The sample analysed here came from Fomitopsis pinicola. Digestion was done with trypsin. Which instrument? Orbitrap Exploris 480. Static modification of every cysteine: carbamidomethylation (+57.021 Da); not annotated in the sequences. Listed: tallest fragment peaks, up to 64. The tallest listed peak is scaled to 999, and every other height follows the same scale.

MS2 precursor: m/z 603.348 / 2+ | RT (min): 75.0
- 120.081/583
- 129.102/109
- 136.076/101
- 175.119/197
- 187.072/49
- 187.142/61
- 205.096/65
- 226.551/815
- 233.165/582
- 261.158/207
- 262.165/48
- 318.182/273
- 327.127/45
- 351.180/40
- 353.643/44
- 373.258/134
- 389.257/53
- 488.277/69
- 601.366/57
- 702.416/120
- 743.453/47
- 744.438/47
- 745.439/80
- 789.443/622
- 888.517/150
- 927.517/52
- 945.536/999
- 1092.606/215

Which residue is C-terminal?
The residue is arginine (R).

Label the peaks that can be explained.
y1 +R = 175.119; y3 +VV = 373.258; y4 +D = 488.277; y5 +L = 601.366; y6 +T = 702.416; y7 +S = 789.443; y8 +V = 888.517; y9 +G = 945.536; y10 +F = 1092.606; b2 +IF = 261.158; b3 +G = 318.182; y9-H2O = 927.517; a2 = 233.165; FG internal = 205.096; immonium F = 120.081

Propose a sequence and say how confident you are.
IFGVSTLDVVR (99%)